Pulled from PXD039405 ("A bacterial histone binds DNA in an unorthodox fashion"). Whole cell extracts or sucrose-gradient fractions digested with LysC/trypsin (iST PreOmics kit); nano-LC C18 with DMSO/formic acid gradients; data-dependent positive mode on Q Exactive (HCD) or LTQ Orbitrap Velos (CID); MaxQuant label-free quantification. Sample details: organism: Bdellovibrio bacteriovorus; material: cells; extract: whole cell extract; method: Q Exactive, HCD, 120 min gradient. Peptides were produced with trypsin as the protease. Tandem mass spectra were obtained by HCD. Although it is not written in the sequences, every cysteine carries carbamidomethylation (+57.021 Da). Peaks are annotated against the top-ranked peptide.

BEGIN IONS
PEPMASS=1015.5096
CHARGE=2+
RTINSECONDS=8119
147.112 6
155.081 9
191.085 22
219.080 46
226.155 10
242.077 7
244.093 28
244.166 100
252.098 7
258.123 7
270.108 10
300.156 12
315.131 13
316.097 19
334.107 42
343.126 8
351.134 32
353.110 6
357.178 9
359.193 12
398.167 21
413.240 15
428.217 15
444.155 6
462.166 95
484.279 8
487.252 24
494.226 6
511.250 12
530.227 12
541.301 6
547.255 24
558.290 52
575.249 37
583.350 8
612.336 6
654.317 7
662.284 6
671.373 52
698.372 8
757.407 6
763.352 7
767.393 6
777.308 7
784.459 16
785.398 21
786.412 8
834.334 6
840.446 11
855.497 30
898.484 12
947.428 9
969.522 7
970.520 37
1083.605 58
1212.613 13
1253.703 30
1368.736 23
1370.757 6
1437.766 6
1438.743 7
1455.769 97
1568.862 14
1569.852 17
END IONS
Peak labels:
mz,ion
147.112,y1
244.166,y2
359.193,y3
487.252,y4
558.290,y5
671.373,y6
784.459,y7
855.497,y8
970.520,y9
1083.605,y10
1253.703,y12
1368.736,y13
1455.769,y14
1568.862,y15
219.080,b2
334.107,b3
462.166,b4
575.249,b5
662.284,b6
777.308,b7
834.334,b8
226.155,y2-H2O
1437.766,y14-H2O
1438.743,y14-NH3
840.446,y16-NH3++
155.081,b2-CH4SO
270.108,b3-CH4SO
316.097,b3-H2O
398.167,b4-CH4SO
444.155,b4-H2O
511.250,b5-CH4SO
191.085,a2
547.255,a5
244.093,internal-DQ
300.156,internal-LDA
315.131,internal-ADQ
357.178,internal-DQI
413.240,internal-ILDA
428.217,internal-ADQI
1569.852,y15 M+1
ID: M(ox)ADQISDGILDAILAQDPK, confident, 99%
Molecular formula: C86H144N22O32S
Mass error: +0.4 ppm
Share of listed intensity explained: 83%
Bond coverage: 17 of 18
Species: Bdellovibrio bacteriovorus
Precursor neutral mass: 2029.005 Da